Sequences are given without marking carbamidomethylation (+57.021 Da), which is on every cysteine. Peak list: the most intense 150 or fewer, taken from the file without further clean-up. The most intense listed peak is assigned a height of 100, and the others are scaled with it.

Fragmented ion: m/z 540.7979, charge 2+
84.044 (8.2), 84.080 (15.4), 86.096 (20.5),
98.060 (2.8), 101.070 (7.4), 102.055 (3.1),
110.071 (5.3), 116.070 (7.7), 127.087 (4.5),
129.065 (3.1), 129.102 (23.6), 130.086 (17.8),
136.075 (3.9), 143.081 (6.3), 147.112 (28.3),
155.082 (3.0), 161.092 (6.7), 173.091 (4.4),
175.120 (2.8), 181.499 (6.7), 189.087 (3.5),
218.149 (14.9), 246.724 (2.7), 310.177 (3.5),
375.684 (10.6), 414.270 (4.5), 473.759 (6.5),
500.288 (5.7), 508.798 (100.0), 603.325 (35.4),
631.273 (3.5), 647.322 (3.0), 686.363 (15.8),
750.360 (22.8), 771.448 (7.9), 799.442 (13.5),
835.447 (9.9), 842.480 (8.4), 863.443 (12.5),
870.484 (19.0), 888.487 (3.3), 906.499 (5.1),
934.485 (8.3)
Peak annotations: {"147.112": "y1", "218.149": "y2", "603.325": "b5", "750.360": "b6", "375.684": "b6^2+", "863.443": "b7", "934.485": "b8", "129.102": "y1-H2O", "130.086": "y1-NH3", "414.270": "y4-CH4SO", "686.363": "b6-CH4SO", "799.442": "b7-CH4SO", "870.484": "b8-CH4SO", "835.447": "a7", "508.798": "precursor-CH4SO^2+", "84.080": "imm K-NH3", "86.096": "imm L/I"}
Leading candidate: RLFADM(ox)LAK
Posterior probability: 99%
Molecular formula: C48H81N13O13S
Bonds covered: 4 of 8
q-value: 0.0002
Organism: Toxoplasma gondii
Observed mass: 1079.581 Da
Order not fixed by the main ion series: R1-D5

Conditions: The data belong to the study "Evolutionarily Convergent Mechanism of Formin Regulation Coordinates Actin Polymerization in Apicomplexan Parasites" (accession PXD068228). Material from Toxoplasma gondii ME49 was analysed. The sample: strain: ME49; extract: in-gel tryptic digest. Enzymatic digestion was performed using trypsin. Data were collected on Orbitrap Eclipse.